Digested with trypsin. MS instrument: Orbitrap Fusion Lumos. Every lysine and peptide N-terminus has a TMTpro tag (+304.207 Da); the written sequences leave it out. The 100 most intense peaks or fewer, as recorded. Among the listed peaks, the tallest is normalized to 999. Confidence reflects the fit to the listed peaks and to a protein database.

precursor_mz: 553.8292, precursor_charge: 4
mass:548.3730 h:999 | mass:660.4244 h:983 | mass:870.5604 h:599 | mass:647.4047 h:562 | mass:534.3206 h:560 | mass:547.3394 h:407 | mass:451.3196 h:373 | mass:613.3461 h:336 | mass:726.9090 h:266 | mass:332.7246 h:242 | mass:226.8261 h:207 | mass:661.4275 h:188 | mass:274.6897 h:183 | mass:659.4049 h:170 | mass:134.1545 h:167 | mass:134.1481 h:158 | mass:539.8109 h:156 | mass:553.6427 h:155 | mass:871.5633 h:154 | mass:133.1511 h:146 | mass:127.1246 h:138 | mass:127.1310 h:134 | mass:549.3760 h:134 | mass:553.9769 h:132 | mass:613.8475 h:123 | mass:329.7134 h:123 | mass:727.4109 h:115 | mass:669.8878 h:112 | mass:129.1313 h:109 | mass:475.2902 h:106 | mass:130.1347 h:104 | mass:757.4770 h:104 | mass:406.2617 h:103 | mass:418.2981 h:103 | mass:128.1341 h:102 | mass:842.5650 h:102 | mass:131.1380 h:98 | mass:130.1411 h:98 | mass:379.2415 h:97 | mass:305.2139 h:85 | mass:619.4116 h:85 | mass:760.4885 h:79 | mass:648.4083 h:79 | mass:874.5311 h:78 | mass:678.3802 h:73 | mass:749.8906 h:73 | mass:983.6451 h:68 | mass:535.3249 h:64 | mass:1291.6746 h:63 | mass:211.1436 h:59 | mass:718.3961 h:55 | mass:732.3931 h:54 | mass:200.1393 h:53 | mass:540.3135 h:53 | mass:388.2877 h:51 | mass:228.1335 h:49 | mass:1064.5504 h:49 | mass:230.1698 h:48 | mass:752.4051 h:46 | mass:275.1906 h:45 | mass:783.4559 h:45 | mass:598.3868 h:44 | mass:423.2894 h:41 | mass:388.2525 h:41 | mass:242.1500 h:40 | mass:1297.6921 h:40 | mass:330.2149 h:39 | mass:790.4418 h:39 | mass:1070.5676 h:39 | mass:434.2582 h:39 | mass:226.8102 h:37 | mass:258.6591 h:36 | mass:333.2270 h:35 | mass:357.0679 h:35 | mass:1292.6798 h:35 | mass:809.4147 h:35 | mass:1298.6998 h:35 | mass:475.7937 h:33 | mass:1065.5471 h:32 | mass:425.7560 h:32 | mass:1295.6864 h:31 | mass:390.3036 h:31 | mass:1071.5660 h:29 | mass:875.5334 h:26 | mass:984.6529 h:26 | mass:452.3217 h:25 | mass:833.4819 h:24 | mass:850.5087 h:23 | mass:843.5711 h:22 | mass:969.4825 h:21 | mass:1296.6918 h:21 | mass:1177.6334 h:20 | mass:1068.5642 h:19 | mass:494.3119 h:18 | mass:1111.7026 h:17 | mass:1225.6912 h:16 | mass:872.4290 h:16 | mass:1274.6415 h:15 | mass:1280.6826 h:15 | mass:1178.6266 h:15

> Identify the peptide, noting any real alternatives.
1) TQLINLFEVADGKR 0.99

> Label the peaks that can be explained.
127.1246 is tag reporter | 127.1310 is tag reporter | 128.1341 is tag reporter | 129.1313 is tag reporter | 130.1347 is tag reporter | 130.1411 is tag reporter | 131.1380 is tag reporter | 133.1511 is tag reporter | 134.1481 is tag reporter | 134.1545 is tag reporter | 305.2139 is whole tag | 332.7246 is y3++ | 333.2270 is y3++ M+1 | 406.2617 is b1+ | 425.7560 is y5++ | 475.2902 is y6++ | 475.7937 is y6++ M+1 | 534.3206 is b2+ | 535.3249 is b2+ M+1 | 539.8109 is y7++ | 540.3135 is y7++ M+1 | 613.3461 is y8++ | 613.8475 is y8++ M+1 | 619.4116 is a3+ | 647.4047 is b3+ | 648.4083 is b3+ M+1 | 669.8878 is y9++ | 718.3961 is y10-NH3++ | 726.9090 is y10++ | 727.4109 is y10++ M+1 | 760.4885 is b4+ | 783.4559 is y11++ | 833.4819 is y5-NH3+ | 850.5087 is y5+ | 874.5311 is b5+ | 875.5334 is b5+ M+1 | 1225.6912 is y8+
Further peaks fit a co-eluting peptide: LELPLIQPK [z=3] - 451.3196 is y1+ | 547.3394 is b2+ | 548.3730 is y2+ | 660.4244 is b3+ | 757.4770 is b4+ | 870.5604 is b5+ | 983.6451 is b6+ | 1111.7026 is b7+